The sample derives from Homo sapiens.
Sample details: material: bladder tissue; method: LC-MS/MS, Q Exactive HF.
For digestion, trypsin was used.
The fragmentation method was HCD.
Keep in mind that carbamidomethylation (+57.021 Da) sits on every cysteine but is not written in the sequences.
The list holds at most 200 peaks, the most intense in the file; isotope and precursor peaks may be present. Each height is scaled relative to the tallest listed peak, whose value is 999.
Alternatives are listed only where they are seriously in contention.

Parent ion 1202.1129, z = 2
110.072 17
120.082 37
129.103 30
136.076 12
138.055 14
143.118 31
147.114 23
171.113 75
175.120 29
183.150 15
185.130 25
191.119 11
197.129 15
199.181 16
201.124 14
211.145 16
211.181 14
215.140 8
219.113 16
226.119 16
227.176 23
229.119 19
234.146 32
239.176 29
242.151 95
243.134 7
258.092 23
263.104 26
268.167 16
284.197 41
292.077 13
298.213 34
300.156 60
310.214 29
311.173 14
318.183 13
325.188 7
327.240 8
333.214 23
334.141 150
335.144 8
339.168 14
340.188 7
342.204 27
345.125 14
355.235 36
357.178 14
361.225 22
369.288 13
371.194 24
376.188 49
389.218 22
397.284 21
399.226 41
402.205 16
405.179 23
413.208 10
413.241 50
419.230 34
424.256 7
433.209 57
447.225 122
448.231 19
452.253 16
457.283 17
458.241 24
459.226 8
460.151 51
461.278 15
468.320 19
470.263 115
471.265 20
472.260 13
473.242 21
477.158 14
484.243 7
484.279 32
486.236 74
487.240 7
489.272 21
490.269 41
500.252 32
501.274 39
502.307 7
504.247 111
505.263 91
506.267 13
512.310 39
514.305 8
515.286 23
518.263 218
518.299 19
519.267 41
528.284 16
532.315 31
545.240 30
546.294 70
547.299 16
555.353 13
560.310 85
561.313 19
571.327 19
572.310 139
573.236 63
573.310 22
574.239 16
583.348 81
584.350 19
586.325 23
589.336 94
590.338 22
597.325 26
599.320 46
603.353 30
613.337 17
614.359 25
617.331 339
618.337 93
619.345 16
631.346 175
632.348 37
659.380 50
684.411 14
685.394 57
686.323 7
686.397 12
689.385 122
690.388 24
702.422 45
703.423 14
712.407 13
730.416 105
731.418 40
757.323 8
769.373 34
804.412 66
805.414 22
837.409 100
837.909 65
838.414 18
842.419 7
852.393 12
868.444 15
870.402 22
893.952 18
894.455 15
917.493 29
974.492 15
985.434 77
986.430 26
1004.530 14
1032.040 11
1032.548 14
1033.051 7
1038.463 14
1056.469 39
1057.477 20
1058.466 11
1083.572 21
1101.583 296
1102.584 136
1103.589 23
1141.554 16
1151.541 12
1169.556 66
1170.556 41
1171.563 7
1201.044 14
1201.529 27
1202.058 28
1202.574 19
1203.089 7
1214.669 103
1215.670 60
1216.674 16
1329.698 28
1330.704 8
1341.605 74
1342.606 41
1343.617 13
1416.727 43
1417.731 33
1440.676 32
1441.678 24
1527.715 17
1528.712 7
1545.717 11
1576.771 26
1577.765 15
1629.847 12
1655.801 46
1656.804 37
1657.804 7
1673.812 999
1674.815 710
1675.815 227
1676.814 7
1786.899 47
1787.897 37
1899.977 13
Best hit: AVAFDLIPCSDLPSLDAIGDVSK
Conf.: 0.99
Formula: C106H171N25O36S | Protein: Uroplakin-3a (UPK3A, O75631) | Protein positions: 102-124 | Species: Homo sapiens | Stretches of unproven order: A1-V2, A17-I18, G19-D20
Annotation:
imm. F: 120.082
y_1-H2O: 129.103
a_2: 143.118
y_1: 147.114
b_2: 171.113
int. IP-CO: 183.150
int. AI: 185.130
int. AF-CO: 191.119
int. LI-CO: 199.181
int. SL: 201.124
int. IP: 211.145
int. AF: 219.113
int. LI: 227.176
int. DL: 229.119
y_2: 234.146
b_3: 242.151
int. PC: 258.092
int. FD: 263.104
int. LDA: 300.156
int. VAF: 318.183
y_3: 333.214
int. AFD: 334.141
int. AFD 13C: 335.144
int. DLI: 342.204
int. PCS: 345.125
int. DAIG: 357.178
a_4: 361.225
int. FDL: 376.188
b_4: 389.218
int. LDAI: 413.241
int. VAFD: 433.209
int. AFDL: 447.225
int. AFDL 13C: 448.231
int. PCSD: 460.151
int. PSLDA: 484.243
b_5-H2O: 486.236
b_5-H2O 13C: 487.240
int. FDLI: 489.272
b_5: 504.247
y_5: 505.263
y_5 13C: 506.267
int. PCSDL: 573.236
int. PCSDL 13C: 574.239
a_6: 589.336
a_6 13C: 590.338
int. PSLDAI: 597.325
b_6-H2O: 599.320
b_6: 617.331
b_6 13C: 618.337
b_6 13C2: 619.345
y_7: 689.385
y_7 13C: 690.388
a_7: 702.422
a_7 13C: 703.423
b_7-H2O: 712.407
b_7: 730.416
b_7 13C: 731.418
y_8: 804.412
y_8 13C: 805.414
y_16^2: 837.409
y_16^2 13C: 837.909
y_16^2 13C2: 838.414
y_17^2: 893.952
y_17^2 13C: 894.455
y_9: 917.493
y_10: 1004.530
y_11-H2O: 1083.572
y_11: 1101.583
y_11 13C: 1102.584
y_11 13C2: 1103.589
y_12: 1214.669
y_12 13C: 1215.670
y_12 13C2: 1216.674
y_13: 1329.698
y_13 13C: 1330.704
y_14: 1416.727
y_14 13C: 1417.731
y_15: 1576.771
y_15 13C: 1577.765
y_16-H2O: 1655.801
y_16-H2O 13C: 1656.804
y_16-H2O 13C2: 1657.804
y_16: 1673.812
y_16 13C: 1674.815
y_16 13C2: 1675.815
y_16 13C3: 1676.814
y_17: 1786.899
y_17 13C: 1787.897
y_18: 1899.977